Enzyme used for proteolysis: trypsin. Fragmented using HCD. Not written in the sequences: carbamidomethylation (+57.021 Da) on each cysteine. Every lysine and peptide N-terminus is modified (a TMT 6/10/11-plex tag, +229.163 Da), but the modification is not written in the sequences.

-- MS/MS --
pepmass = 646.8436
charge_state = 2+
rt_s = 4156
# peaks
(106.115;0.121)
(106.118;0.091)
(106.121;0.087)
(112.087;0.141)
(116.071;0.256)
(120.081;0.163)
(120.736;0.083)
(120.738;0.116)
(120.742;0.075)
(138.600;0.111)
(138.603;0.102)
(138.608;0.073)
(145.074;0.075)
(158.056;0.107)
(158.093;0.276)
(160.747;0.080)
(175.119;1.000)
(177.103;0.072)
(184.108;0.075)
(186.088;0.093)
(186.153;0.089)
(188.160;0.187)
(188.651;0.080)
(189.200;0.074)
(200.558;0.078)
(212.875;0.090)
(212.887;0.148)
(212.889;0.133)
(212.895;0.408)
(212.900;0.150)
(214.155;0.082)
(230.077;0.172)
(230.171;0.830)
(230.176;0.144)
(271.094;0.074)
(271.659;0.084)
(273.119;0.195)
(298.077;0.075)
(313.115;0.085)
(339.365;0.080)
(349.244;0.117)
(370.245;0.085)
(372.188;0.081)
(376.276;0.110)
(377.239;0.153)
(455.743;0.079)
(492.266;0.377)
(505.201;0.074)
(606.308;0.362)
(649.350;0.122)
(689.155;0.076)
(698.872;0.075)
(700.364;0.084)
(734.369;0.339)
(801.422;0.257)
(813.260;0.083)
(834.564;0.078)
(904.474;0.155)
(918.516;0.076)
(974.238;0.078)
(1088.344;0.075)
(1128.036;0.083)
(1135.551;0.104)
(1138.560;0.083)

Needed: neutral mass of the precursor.
1291.673 Da = 2 × (m/z − 1.00728).

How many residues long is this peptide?
Its length is 10 residues.

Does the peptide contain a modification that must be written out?
No, nothing to report.

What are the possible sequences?
1. FDNAGLGVDR - 99%

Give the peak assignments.
175.119 = y1, 230.171 = whole tag, 492.266 = b2, 606.308 = b3, 734.369 = b5, 158.093 = y1-NH3, 801.422 = y8, 273.119 = y2-NH3, 120.081 = imm. F, 904.474 = b7, 377.239 = b1, 112.087 = imm. R-NH3, 349.244 = a1, 372.188 = y3-NH3

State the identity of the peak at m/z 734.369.
Peak at m/z 734.369, assigned b5: the first 5 residues (FDNAG), charge 1+.